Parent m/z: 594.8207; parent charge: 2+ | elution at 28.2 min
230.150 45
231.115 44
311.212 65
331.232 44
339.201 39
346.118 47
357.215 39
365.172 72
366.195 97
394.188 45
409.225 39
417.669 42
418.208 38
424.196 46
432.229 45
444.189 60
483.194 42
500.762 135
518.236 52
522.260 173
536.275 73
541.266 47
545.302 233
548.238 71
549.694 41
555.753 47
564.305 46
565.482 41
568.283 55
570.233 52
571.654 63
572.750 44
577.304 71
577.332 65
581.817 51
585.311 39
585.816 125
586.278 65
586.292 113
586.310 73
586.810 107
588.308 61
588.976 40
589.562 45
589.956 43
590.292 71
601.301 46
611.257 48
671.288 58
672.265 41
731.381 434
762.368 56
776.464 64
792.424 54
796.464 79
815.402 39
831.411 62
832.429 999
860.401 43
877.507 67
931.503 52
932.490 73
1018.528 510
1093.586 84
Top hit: VASVTWEQIR
How sure: 0.99
Precursor error: -2.5 ppm
Explained intensity: 50%
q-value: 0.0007
Measured neutral mass: 1187.627 Da
Ion assignments: 832.429 is y6 | 1018.528 is y8 | 731.381 is y5 | 545.302 is y4 | 500.762 is y8-H2O 2+ | 585.816 is precursor-H2O 2+ | 366.195 is y5 2+ | 586.310 is precursor-NH3 2+ | 444.189 is int(WEQ) | 931.503 is y7 | 230.150 is a3 | 339.201 is b4-H2O | 357.215 is b4 | 815.402 is y6-NH3

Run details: The sample was taken from Flavobacterium sp. F52. The enzyme used for digestion was trypsin. Acquisition instrument: Orbitrap Fusion.